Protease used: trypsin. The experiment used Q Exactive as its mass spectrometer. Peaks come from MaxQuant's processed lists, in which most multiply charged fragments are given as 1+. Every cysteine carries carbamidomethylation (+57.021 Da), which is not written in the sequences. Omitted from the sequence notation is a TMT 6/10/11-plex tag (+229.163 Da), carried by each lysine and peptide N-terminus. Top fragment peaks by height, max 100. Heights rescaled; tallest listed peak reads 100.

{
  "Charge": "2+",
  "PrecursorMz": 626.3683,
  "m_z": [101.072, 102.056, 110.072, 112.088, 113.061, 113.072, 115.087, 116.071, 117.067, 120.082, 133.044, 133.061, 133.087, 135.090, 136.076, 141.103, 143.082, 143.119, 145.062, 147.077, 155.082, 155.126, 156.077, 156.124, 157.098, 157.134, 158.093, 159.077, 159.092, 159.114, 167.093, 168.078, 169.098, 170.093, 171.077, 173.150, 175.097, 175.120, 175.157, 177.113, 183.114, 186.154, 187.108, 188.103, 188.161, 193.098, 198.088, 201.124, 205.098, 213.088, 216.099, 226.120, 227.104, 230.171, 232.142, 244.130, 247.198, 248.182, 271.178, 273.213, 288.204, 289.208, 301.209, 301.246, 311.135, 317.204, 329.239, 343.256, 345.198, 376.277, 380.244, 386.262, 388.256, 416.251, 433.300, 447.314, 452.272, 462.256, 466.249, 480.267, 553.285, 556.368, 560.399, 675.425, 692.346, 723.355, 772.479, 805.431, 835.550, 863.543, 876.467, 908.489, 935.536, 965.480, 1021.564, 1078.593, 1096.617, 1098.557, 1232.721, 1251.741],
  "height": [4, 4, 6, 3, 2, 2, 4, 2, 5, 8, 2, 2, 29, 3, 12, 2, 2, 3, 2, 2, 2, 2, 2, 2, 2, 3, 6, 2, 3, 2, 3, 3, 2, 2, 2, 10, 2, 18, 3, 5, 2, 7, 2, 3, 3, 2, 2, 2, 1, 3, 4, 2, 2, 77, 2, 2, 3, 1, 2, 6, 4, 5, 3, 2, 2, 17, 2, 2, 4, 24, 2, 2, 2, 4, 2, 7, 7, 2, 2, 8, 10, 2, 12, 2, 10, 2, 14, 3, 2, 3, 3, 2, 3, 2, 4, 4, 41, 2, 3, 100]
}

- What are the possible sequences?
    SYPDLAK (firm)

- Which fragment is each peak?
  prec: 1251.741
tag ion: 230.171
y1: 376.277
b1: 317.204
y5: 772.479
immonium Y: 136.076
y3: 560.399
b4: 692.346
b2: 480.267
a2: 452.272
y2: 447.314
a1: 289.208
y6: 935.536
b6: 876.467
b5: 805.431
b2-18: 462.256
y4: 675.425

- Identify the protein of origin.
  EI24 domain-containing protein (H16_A2338, Q0K987), residues 115 to 121.

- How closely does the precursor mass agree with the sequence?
  The mass error is -4.5 ppm, as the calculated m/z is 626.3711.

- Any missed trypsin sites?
  None were missed.